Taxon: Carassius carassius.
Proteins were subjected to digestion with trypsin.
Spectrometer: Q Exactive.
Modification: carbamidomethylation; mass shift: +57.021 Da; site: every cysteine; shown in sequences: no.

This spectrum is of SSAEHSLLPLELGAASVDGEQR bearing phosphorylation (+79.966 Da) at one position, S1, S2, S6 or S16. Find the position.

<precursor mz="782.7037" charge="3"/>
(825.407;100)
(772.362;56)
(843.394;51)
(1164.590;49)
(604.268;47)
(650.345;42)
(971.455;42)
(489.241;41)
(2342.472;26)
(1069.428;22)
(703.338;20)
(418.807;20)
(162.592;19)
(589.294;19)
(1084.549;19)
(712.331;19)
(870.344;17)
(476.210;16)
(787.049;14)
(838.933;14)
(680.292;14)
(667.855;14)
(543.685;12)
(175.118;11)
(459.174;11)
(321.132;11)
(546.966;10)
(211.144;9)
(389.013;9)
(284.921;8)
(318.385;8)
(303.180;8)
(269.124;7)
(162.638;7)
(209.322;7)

The assignment to S16 agrees with b8 at 825.407, y10 at 1069.428 and b11 at 1164.590, while the assignment to S6 does not. Take b8 at 825.407, y10 at 1069.428 and b11 at 1164.590: this evidence fits S16 and not S2. Fits S16, not S1: b8 at 825.407, y10 at 1069.428 and b11 at 1164.590. Modified at S16: SSAEHSLLPLELGAAS[Phospho]VDGEQR.

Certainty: secure
Fragment ions:
| m/z | ion |
|---|---|
| 175.118 | y1 |
| 303.180 | y2 |
| 489.241 | y4 |
| 604.268 | y5 |
| 703.338 | y6 |
| 870.344 | y7 |
| 1069.428 | y10 |
| 712.331 | b7 |
| 825.407 | b8 |
| 1164.590 | b11 |
| 667.855 | b13 2+ |
| 772.362 | y7-H3PO4 |
| 843.394 | y8-H3PO4 |
| 971.455 | y10-H3PO4 |
| 1084.549 | y11-H3PO4 |
| 211.144 | internal-LP |